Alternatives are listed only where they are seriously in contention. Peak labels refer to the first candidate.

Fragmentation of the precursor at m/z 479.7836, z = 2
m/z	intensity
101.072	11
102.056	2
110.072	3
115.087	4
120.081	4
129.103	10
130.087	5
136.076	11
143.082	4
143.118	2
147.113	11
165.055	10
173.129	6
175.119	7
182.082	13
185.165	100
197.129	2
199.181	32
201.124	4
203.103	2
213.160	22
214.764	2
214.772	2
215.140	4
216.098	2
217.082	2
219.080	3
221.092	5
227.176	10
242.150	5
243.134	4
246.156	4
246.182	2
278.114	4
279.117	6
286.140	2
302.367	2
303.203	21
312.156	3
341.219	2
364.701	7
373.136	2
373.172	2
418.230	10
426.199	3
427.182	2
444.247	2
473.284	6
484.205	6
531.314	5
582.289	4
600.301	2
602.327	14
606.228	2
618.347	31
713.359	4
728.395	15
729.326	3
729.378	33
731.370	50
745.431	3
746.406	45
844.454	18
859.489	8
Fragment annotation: y1 +K = 147.113 | y2 +V = 246.182 | y3 +G = 303.203 | y4 +D = 418.230 | y5 +I = 531.314 | y6 +S = 618.347 | y7 +Q = 746.406 | y8 +I = 859.489 | b2 +VI = 213.160 | b3 +Q = 341.219 | y1-H2O = 129.103 | y1-NH3 = 130.087 | y7-H2O = 728.395 | y7-NH3 = 729.378 | y7-H2O++ = 364.701 | a2 = 185.165 | int. SI-CO = 173.129 | int. SI = 201.124 | int. QS = 216.098 | int. IQ = 242.150 | int. IDG = 286.140 | int. SIDG = 373.172 | imm(Q) = 101.072
Best match: VIQSIDGVK
Conf.: 99%
Modified residues: none; Monoisotopic mass: 957.5495 Da; Mass error: +3.3 ppm; Share of listed intensity explained: 57%; Cleavages seen: 8 of 8; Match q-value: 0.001; Precursor neutral mass: 957.553 Da

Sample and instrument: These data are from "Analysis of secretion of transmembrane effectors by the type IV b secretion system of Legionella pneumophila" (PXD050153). The analysed material came from Legionella pneumophila. Proteins were cut into peptides with trypsin. Instrument: Q Exactive, HCD.